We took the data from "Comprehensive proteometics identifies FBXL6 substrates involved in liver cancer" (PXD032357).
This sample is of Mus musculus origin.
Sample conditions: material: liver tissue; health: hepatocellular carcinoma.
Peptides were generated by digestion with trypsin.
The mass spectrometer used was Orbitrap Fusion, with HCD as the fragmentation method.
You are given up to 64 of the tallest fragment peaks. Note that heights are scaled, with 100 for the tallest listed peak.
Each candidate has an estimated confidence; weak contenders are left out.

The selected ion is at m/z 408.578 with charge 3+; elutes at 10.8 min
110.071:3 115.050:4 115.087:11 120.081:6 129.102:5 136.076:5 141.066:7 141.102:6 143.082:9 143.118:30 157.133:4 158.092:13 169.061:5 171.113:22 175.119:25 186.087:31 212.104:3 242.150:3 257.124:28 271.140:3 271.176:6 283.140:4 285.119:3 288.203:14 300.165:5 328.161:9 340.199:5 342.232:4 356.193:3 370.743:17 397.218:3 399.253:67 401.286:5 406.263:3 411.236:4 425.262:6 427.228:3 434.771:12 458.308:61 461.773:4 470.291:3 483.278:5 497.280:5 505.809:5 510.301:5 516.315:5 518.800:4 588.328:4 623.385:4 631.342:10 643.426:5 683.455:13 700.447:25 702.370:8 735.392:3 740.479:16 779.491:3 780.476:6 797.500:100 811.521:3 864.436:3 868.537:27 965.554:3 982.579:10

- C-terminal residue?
  Arginine (R).

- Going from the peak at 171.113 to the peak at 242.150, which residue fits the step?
  gap=71.037; residue=alanine (A); residue mass=71.037

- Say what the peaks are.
  y1 +R = 175.119, y2 +L = 288.203, y3 +I = 401.286, y4 +G = 458.308, y5 +K(gg) = 700.447, y6 +P = 797.500, y6++ = 399.253, y7 +A = 868.537, y7++ = 434.771, y8 +N = 982.579, b2 +VA = 171.113, b3 +A = 242.150, b4 +N = 356.193, b5 +A = 427.228, y1-NH3 = 158.092, y2-NH3 = 271.176, y6-NH3 = 780.476, y8-NH3 = 965.554, y8-NH3++ = 483.278, y9-NH3++ = 518.800, a2 = 143.118, AA-CO internal = 115.087, AA internal = 143.082, AN internal = 186.087, AAN internal = 257.124, NAP internal = 283.140, K(gg)G internal = 300.165, AANA internal = 328.161, PK(gg) internal = 340.199, PK(gg)G internal = 397.218, APK(gg) internal = 411.236, PK(gg)GI internal = 510.301, PK(gg)GIL internal = 623.385

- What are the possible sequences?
  VAANAPK(gg)GILR
Conf.: confident, 99%

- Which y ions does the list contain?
  y1, y2, y3, y4, y5, y6, y7 and y8.

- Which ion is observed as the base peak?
  The ion y6 accounts for m/z 797.500: the last 6 residues (PKGILR), charge 1+.